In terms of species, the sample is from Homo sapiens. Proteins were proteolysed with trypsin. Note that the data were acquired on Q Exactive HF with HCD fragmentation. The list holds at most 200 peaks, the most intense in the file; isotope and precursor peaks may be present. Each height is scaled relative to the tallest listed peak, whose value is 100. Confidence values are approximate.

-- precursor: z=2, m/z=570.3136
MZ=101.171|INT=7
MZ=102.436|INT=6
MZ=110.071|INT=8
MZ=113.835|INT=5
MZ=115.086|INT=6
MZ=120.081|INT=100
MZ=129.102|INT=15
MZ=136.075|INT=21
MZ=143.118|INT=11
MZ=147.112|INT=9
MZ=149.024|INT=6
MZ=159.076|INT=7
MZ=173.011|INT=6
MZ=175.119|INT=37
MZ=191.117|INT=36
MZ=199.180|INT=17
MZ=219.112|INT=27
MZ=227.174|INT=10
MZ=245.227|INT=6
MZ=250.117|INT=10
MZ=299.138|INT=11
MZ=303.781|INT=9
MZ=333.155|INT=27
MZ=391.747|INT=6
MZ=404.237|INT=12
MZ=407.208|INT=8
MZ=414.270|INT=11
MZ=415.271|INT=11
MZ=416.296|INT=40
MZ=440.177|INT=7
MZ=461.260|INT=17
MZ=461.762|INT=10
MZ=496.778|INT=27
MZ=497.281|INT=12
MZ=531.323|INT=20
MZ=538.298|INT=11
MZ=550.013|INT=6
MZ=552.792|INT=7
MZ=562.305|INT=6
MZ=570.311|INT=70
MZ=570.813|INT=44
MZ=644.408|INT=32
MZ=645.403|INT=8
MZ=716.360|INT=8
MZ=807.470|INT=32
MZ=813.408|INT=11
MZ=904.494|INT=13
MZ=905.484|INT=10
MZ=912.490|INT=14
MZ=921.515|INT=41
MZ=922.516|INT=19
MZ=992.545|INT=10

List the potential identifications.
FANYIEKVR
Conf.: 99%

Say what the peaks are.
immonium F	120.081
immonium Y	136.075
y1	175.119
a2	191.117
b2	219.112
b3	333.155
y6(2+)	404.237
y7(2+)	461.260
y7(2+)+i	461.762
y8(2+)	496.778
y8(2+)+i	497.281
y4	531.323
prec(2+)	570.311
prec(2+)+i	570.813
y5	644.408
y6	807.470
y7-NH3	904.494
y7	921.515
y7+i	922.516
y8	992.545

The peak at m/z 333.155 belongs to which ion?
m/z 333.155 is identified as b3, representing the first 3 residues (FAN), charge 1+.